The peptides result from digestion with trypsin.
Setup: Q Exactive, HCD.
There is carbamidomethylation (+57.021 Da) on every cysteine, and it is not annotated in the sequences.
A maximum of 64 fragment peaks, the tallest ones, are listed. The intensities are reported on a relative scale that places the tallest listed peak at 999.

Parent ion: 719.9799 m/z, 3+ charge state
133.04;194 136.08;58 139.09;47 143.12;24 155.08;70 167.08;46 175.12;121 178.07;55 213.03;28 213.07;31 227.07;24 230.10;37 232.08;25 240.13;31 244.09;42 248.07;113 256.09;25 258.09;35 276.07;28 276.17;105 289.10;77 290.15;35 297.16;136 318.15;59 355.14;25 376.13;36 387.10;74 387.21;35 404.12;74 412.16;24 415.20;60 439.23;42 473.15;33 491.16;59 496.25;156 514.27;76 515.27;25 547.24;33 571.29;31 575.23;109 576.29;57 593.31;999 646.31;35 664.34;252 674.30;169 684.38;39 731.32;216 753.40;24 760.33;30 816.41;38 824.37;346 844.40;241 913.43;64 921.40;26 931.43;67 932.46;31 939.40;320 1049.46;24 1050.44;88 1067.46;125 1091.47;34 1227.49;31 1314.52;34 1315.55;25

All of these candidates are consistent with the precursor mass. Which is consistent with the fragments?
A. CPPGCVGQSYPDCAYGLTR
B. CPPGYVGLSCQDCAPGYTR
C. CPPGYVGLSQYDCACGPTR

B, CPPGYVGLSCQDCAPGYTR.

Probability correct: 99%
Assigned peaks:
a1 133.04
Y immonium 136.08
internal PG 155.08
y1 175.12
a2 230.10
internal CA 232.08
internal QD 244.09
internal SC 248.07
b2 258.09
internal DC 276.07
y2 276.17
internal CQ 289.10
y5^2+ 297.16
internal PGY 318.15
b3 355.14
internal SCQ 376.13
internal CQD 404.12
b4 412.16
internal PPGY 415.20
y3 439.23
internal SCQD 491.16
y4 496.25
internal PPGYV 514.27
a5 547.24
internal PPGYVG 571.29
b5 575.23
y5 593.31
y6 664.34
b6 674.30
b7 731.32
a8 816.41
y7 824.37
b8 844.40
b9-H2O 913.43
b9 931.43
y8 939.40
y9-H2O 1049.46
y9-NH3 1050.44
y9 1067.46
b10 1091.47
y10 1227.49
y11 1314.52